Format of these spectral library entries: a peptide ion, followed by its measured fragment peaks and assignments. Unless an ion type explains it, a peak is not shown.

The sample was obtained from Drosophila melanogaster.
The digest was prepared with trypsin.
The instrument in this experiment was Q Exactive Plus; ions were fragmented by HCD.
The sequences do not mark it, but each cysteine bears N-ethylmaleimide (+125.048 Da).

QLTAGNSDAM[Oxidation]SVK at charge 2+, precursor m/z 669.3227
101.072 9 a(1)
129.103 15 y(1)-H2O
147.113 13 y(1)
173.092 14 internal-TA
214.155 65 a(2)
224.139 11 b(2)-H2O
225.123 10 b(2)-NH3
242.150 26 b(2)
325.187 10 b(3)-H2O
326.172 19 b(3)-NH3
343.198 16 b(3)
396.226 12 b(4)-H2O
397.209 11 b(4)-NH3
660.317 100 precursor-H2O²⁺
666.313 10 y(6)
753.346 17 y(7)
860.413 11 y(9)-CH4SO
867.389 18 y(8)
924.410 39 y(9)
995.446 33 y(10)
1032.499 17 y(11)-CH4SO
1096.494 73 y(11)
Confidence: 99%

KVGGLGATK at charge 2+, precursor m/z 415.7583
72.082 24 immonium V
74.061 6 immonium T
84.081 75 immonium K-NH3
86.097 22 immonium L/I
101.108 9 a(1)
129.103 100 y(1)-H2O
130.087 10 y(1)-NH3
147.113 22 y(1)
211.144 5 b(2)-NH3
248.160 7 y(2)
406.753 4 precursor-H2O²⁺
407.247 21 precursor-NH3²⁺
583.359 4 b(7)
603.347 33 y(7)
702.415 22 y(8)
Confidence: 98%

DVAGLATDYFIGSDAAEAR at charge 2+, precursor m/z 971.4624
136.076 16 immonium Y
175.119 20 y(1)
187.108 16 a(2)
215.103 21 b(2)
242.150 11 internal-AGL
246.156 21 y(2)
286.140 17 b(3)
343.162 52 b(4)
375.199 9 y(3)
428.252 23 a(5)
446.236 9 y(4)
456.246 24 b(5)
517.273 21 y(5)
527.284 19 b(6)
632.298 10 y(6)
719.330 14 y(7)
776.354 100 y(8)
889.438 49 y(9)
1036.505 46 y(10)
1199.568 41 y(11)
1314.594 36 y(12)
1415.644 80 y(13)
1468.670 11 y(14)-H2O
1486.682 71 y(14)
Confidence: 99%

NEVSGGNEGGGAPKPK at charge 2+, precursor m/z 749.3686
129.102 5 y(1)-H2O
216.098 28 a(2)
226.082 11 b(2)-H2O
226.155 9 y(2)-H2O
244.093 100 b(2)
244.165 36 y(2)
343.162 45 b(3)
430.194 9 b(4)
469.313 14 y(4)
578.292 18 y(13)²⁺
627.826 33 y(14)²⁺
683.344 6 y(15)-H2O²⁺
692.348 10 y(15)²⁺
711.414 15 y(8)
740.854 24 precursor-NH3²⁺
1011.520 8 y(11)
1068.545 28 y(12)
1155.576 74 y(13)
1254.645 16 y(14)
Confidence: 99%

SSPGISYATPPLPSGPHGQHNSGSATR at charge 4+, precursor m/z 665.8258
223.108 5 internal-SY-CO
251.103 6 internal-SY
268.165 6 internal-PGI
308.197 6 internal-PPL
322.140 4 internal-SYA
329.145 5 b(4)
355.198 5 internal-SPGI
423.187 4 internal-SYAT
442.230 4 b(5)
497.235 16 y(15)³⁺
578.289 4 y(6)
589.298 4 internal-PGISYA
599.632 100 y(18)³⁺
633.314 5 y(19)³⁺
653.308 4 y(13)²⁺
696.821 9 y(14)²⁺
736.839 5 y(15)-NH3²⁺
745.349 81 y(15)²⁺
801.892 10 y(16)²⁺
829.397 3 y(8)
850.417 37 y(17)²⁺
898.943 54 y(18)²⁺
949.468 4 y(19)²⁺
1014.472 4 y(10)
Confidence: 99%